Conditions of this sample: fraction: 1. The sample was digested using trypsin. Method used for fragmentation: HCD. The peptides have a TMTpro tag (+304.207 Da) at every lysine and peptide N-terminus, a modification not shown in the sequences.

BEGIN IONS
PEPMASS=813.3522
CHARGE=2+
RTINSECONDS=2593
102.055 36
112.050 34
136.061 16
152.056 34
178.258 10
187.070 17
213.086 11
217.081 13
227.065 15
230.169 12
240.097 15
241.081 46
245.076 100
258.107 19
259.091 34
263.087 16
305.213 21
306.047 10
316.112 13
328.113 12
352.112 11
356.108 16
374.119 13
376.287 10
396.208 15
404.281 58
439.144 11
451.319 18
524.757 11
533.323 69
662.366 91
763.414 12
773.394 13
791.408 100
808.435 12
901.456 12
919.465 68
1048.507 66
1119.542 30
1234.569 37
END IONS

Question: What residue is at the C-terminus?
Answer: Aspartate, symbol D.

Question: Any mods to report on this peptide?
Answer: Nope.

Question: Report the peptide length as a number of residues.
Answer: A total of 11 residues.

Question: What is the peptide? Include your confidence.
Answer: VEEEQEADEED - confident

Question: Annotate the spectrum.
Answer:
- imm. E, 102.055
- int(AD), 187.070
- int(EQ-H2O), 240.097
- int(EE-H2O), 241.081
- y2-H2O, 245.076
- int(EQ), 258.107
- int(EE), 259.091
- y2, 263.087
- intact tag, 305.213
- int(EAD), 316.112
- y3-H2O, 374.119
- a1, 376.287
- b1, 404.281
- b2, 533.323
- b3, 662.366
- a4, 763.414
- b4-H2O, 773.394
- b4, 791.408
- b5-H2O, 901.456
- b5, 919.465
- b6, 1048.507
- b7, 1119.542
- b8, 1234.569

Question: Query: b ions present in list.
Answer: b1, b2, b3, b4, b5, b6, b7 and b8.

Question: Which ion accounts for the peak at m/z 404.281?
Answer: That's b1 at m/z 404.281, in other words the first residue (V), charge 1+.